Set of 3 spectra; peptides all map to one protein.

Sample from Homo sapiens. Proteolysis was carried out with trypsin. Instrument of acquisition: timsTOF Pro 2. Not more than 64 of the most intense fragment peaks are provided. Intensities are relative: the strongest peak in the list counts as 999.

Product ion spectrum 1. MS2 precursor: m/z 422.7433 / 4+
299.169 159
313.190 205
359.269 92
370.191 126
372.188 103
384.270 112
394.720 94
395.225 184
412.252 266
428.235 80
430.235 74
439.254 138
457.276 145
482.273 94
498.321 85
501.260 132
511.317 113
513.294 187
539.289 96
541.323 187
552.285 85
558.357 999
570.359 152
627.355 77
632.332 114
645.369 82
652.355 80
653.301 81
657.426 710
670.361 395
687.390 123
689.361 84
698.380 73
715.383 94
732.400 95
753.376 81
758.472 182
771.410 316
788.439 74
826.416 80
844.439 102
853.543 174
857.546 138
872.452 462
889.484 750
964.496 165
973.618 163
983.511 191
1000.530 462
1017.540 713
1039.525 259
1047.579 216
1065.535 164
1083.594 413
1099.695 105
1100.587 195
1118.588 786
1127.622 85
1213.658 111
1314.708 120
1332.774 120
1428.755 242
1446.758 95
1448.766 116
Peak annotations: {"y(6) 2+": 394.72, "b(4)": 457.28, "y(4)-NH3": 541.32, "b(5)": 570.36, "y(5)-NH3": 670.36, "y(5)": 687.39, "y(6)-NH3": 771.41, "y(6)": 788.44, "y(7)-NH3": 872.45, "y(7)": 889.48, "y(8)": 1017.54, "y(9)-H2O": 1100.59, "y(9)": 1118.59, "y(10)-H2O": 1213.66, "y(11)-H2O": 1314.71, "y(12)-H2O": 1428.76, "y(12)": 1446.76}
Best candidate: LKNTLTQTTENLRR 99%

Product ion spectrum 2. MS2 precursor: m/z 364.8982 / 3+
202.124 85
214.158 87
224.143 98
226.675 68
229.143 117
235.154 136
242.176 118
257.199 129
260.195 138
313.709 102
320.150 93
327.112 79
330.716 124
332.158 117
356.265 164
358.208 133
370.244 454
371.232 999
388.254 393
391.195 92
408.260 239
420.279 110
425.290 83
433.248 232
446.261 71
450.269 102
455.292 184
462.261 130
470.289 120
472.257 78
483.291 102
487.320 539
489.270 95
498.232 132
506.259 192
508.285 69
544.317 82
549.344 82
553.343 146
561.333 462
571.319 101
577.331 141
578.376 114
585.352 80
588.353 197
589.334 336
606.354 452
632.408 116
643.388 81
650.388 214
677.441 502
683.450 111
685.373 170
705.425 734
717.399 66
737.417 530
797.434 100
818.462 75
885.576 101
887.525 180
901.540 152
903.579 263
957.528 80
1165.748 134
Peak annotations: {"b(2)": 257.20, "y(2)": 260.20, "b(3)": 356.27, "y(3)-H2O": 370.24, "y(3)-NH3": 371.23, "y(3)": 388.25, "internal YVQ": 391.20, "b(4)-H2O": 425.29, "y(4)-NH3": 470.29, "y(4)": 487.32, "b(5)-H2O": 588.35, "b(5)-NH3": 589.33, "b(5)": 606.35, "y(5)": 650.39, "b(6)": 705.43, "y(6)": 737.42, "y(7)-H2O": 818.46}
Best candidate: KKVSYVQLK 99%

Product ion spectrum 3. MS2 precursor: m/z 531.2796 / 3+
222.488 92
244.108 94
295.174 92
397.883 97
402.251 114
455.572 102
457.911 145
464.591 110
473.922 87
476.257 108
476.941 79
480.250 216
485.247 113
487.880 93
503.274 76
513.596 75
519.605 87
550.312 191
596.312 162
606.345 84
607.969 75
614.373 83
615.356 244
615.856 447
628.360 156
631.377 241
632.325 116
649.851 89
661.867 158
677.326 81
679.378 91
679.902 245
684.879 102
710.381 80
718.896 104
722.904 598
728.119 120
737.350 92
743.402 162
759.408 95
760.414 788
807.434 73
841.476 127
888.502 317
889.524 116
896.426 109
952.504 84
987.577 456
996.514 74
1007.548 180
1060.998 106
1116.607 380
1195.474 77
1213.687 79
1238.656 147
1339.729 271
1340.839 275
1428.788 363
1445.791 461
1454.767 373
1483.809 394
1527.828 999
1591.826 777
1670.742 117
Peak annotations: {"y(4)": 503.27, "y(9)-NH3 2+": 550.31, "y(10)-H2O 2+": 606.35, "y(10) 2+": 615.36, "y(5)": 631.38, "y(11) 2+": 679.38, "y(12) 2+": 722.90, "y(6)-NH3": 743.40, "y(6)": 760.41, "y(7)": 888.50, "y(8)": 987.58, "y(9)": 1116.61, "y(11)-H2O": 1339.73, "precursor": 1591.83}
Best candidate: M[Oxidation]SQLEVKEKELNK 99%

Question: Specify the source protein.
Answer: Desmoplakin (DSP, P15924).